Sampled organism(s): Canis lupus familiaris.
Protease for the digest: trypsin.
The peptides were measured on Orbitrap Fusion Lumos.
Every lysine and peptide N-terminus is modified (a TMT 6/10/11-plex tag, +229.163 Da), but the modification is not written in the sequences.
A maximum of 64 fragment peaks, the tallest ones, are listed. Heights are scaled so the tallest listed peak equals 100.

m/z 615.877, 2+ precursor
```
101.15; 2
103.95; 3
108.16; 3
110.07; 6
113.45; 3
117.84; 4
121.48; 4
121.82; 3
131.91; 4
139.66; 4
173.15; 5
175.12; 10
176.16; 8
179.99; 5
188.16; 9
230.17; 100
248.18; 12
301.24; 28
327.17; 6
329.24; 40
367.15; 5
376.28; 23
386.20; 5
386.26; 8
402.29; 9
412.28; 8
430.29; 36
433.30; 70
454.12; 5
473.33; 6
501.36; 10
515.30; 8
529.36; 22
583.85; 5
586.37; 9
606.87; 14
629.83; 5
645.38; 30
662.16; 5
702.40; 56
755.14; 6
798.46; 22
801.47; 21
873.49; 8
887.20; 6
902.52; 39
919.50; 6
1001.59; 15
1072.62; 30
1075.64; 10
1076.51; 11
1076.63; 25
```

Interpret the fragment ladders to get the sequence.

The precursor appears at m/z 615.877 with charge 2+; its neutral mass is 1229.739 Da.

y-ion ladder, read starting at the C-terminus, from H2O plus a proton (19.018):
y1 376.28: +357.26 = K(+229.16)
y2 433.30: +57.02 = G
y4 645.38: +212.08 = a gap consistent with D + P
y5 702.40: +57.02 = G
y6 801.47: +99.07 = V
y7 902.52: +101.05 = T
Delta mass, final y ion to intact peptide (MH+): 328.23 = V with the terminal +229.16

b ladder, starting at 1.007 for a proton, read from the N-terminus:
b1 329.24: +328.23 = V with the terminal +229.16
b2 430.29: +101.05 = T
b3 529.36: +99.07 = V
b4 586.37: +57.01 = G
b6 798.46: +212.09 = a gap consistent with D + P
(MH+ - H2O) less the final b ion: 414.28 = a gap consistent with G + K(+229.16)

Sequence with mass gaps: VTVG<gap 212.09>GK.

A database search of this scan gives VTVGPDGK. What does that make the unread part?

212.09 Da is PD, whose residues add up to 212.080.
The peptide's calculated mass is 1229.739 Da.

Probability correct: 99%
What each peak is:
whole tag: 230.17
a1: 301.24
b1: 329.24
y1: 376.28
a2: 402.29
b2-H2O: 412.28
b2: 430.29
y2: 433.30
a3: 501.36
b3: 529.36
b4: 586.37
p-H2O²⁺: 606.87
y4: 645.38
y5: 702.40
b6: 798.46
y6: 801.47
y7: 902.52